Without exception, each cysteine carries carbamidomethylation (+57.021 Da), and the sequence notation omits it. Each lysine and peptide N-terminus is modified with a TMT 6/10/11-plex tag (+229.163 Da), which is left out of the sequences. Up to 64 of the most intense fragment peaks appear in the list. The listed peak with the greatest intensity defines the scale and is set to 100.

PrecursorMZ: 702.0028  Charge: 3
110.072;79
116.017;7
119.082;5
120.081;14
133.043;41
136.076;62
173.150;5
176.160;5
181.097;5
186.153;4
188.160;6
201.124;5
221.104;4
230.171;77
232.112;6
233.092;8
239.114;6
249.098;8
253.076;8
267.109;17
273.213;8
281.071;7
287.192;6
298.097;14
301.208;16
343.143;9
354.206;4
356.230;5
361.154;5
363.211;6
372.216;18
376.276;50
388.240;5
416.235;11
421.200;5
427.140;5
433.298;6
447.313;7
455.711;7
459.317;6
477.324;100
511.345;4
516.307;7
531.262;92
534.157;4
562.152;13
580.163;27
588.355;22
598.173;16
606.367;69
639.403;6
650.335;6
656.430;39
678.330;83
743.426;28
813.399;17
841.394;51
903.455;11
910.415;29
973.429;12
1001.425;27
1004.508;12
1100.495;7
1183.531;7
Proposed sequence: GEDFYCVTCHETK
Estimated confidence: 99%
Modifications: only the fixed ones; Formula: C85[13C]8H140N20[15N]2O29S2; Matched intensity: 78%; Backbone bonds with an ion: 12 of 12; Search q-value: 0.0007; From protein: Four and a half LIM domains protein 1 (Fhl1, P97447); Location: 145-157; Measured neutral mass: 2102.987 Da
Annotation:
H immonium	110.072
F immonium	120.081
C(cam) immonium	133.043
Y immonium	136.076
int VT	201.124
whole tag	230.171
int HE-CO	239.114
int HE-H2O	249.098
int HE	267.109
b1	287.192
int CH	298.097
int CVT-H2O	343.143
int CVT	361.154
y4-H2O++	363.211
y4++	372.216
y1	376.276
a2	388.240
b2	416.235
int CHE	427.140
y2-H2O	459.317
y2	477.324
b3	531.262
y3-H2O	588.355
y3	606.367
a4	650.335
b4	678.330
y4	743.426
a5	813.399
b5	841.394
y5	903.455
a6	973.429
b6	1001.425
y6	1004.508
b7	1100.495
b8-H2O	1183.531

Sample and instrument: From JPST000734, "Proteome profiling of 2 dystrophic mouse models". The specimen is from Mus musculus. Peptides were generated by digestion with trypsin. Spectra from Q Exactive, fragmentation method HCD.